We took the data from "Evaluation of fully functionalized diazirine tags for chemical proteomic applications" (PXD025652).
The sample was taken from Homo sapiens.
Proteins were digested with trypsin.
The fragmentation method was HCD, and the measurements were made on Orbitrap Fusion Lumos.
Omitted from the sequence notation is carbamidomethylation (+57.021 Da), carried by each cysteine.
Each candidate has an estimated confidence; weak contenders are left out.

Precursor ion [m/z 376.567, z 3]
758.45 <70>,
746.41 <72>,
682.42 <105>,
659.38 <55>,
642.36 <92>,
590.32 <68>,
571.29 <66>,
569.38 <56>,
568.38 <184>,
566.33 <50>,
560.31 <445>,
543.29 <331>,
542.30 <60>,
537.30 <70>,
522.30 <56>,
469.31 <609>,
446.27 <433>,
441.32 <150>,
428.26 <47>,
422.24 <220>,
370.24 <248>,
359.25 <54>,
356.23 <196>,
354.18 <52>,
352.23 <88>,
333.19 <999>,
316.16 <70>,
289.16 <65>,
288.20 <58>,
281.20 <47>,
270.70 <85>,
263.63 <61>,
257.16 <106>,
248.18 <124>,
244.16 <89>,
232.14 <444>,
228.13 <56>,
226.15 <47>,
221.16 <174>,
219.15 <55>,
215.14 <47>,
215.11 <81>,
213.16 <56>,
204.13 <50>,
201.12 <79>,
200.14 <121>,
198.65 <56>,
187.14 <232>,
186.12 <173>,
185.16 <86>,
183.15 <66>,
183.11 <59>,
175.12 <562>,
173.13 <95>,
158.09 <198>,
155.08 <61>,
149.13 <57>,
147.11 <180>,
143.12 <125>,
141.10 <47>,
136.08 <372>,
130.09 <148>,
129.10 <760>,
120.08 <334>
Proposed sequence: AGKIVVNLTGR [almost certain]
Modifications: none | Bond coverage: 8 of 10 | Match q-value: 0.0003 | Organism: Homo sapiens | Neutral mass: 1126.679 Da | Residues the ladder does not order: A1-K3
Matched peaks: 120.08: b3-H2O^2, 158.09: y1-NH3, 175.12: y1, 185.16: IV-CO internal, 186.12: GK internal, 187.14: LT-CO internal, 200.14: NL-CO internal, 213.16: IV internal, 215.11: y2-NH3, 215.14: LT internal, 226.15: b5-H2O^2, 228.13: NL internal, 232.14: y2, 257.16: b3, 316.16: y3-NH3, 333.19: y3, 352.23: b4-H2O, 370.24: b4, 428.26: y4-H2O, 441.32: a5, 446.27: y4, 469.31: b5, 542.30: y5-H2O, 543.29: y5-NH3, 560.31: y5, 568.38: b6, 642.36: y6-NH3, 659.38: y6, 682.42: b7, 758.45: y7